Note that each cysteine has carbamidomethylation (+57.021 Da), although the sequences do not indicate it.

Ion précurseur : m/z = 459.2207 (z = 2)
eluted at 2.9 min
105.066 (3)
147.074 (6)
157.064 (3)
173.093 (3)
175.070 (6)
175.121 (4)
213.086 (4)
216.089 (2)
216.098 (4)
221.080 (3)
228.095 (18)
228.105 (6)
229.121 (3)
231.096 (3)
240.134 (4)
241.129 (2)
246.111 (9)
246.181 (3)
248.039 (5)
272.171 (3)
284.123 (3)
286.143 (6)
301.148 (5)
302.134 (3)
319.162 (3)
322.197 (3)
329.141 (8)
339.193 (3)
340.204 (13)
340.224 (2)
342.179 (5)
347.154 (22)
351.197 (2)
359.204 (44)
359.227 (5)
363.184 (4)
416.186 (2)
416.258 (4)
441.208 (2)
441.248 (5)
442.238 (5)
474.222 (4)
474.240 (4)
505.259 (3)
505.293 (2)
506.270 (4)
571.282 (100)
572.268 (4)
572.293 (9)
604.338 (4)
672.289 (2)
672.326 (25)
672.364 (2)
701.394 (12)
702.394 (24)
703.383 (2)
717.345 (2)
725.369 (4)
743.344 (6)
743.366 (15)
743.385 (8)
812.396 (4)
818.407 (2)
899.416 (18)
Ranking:
1. SSATPDPSR 99%
Molecular formula: C36H60N12O16
Calculated monoisotopic mass: 916.4250 Da
Intensity explained: 59%
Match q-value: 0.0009
Fragment matches: a(2)+ = 147.074, b(2)-H2O+ = 157.064, internal AT = 173.093, b(2)+ = 175.070, y(1)+ = 175.121, internal PD = 213.086, b(3)-H2O+ = 228.095, b(3)+ = 246.111, y(5)++ = 286.143, a(4)+ = 319.162, b(4)-H2O+ = 329.141, y(3)-NH3+ = 342.179, b(4)+ = 347.154, y(3)+ = 359.204, y(7)-H2O++ = 363.184, y(4)+ = 474.222, y(5)+ = 571.282, y(6)+ = 672.326, y(7)-H2O+ = 725.369, y(7)+ = 743.366, y(8)-H2O+ = 812.396

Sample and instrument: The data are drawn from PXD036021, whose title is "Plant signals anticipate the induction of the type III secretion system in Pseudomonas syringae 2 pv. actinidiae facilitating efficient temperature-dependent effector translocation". This one is from Pseudomonas syringae. The enzyme used for digestion was trypsin. Acquisition instrument: TripleTOF 5600.